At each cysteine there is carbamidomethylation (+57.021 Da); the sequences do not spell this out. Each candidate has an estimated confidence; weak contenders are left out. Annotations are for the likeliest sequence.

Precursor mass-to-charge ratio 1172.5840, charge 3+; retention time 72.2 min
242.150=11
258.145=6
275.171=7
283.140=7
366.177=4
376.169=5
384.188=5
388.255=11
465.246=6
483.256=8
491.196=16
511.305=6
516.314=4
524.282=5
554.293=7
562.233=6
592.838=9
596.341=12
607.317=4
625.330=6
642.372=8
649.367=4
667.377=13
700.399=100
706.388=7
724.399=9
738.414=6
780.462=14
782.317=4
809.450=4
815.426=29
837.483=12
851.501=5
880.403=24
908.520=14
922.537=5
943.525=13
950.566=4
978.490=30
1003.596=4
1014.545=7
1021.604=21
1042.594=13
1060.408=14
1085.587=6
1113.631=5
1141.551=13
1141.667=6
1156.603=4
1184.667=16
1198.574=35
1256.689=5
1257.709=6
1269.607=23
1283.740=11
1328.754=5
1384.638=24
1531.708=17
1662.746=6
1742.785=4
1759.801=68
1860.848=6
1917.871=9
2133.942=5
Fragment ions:
y6: 700.399
y15: 1759.801
y10: 1198.574
y8: 978.490
y7: 815.426
y15++: 880.403
y12: 1384.638
y11: 1269.607
b12: 1021.604
y13: 1531.708
PMFD internal: 491.196
b13: 1184.667
b11: 908.520
y9: 1141.551
b10: 837.483
b3: 242.150
b14: 1283.740
y3: 388.255
y17: 1917.871
b9: 724.399
PGGATV internal: 483.256
b9-H2O: 706.388
APGG internal: 283.140
y2: 275.171
PSQLQ internal: 554.293
PMFDA internal: 562.233
y16: 1860.848
y14: 1662.746
y2-NH3: 258.145
b8: 625.330
b7: 524.282
y19: 2133.942
PMF internal: 376.169
PGGAT internal: 384.188
b8-H2O: 607.317
b12-H2O: 1003.596
y15-NH3: 1742.785
y4: 516.314
Putative IDs:
- VAAPGGATVLALYVVDTGTPMFDAGYYDPSQLQK | 0.99
Molecular formula: C160H243N37O50S
Theoretical neutral mass: 3514.7330 Da
Matched intensity: 76%
Bond coverage: 25 of 33
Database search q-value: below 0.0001
Protein match: Universal stress protein (H16_A3519, Q0K5Z3)
Residues whose order the peaks leave open: V1-A3, P4-A7, D16-T17, P29-S30, Q33-K34

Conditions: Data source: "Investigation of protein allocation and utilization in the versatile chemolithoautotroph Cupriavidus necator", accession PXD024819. Organism(s): Cupriavidus necator H16. Conditions of this sample: strain: H16 (DSM 428); genome: GCA_000009285.2; material: whole cells; setting: chemostat steady state; medium: minimal medium, ammonium limitation (fructose carbon source); dilution rate: 0.20 per hour. Protease: trypsin. Which instrument and fragmentation? Q Exactive HF and HCD.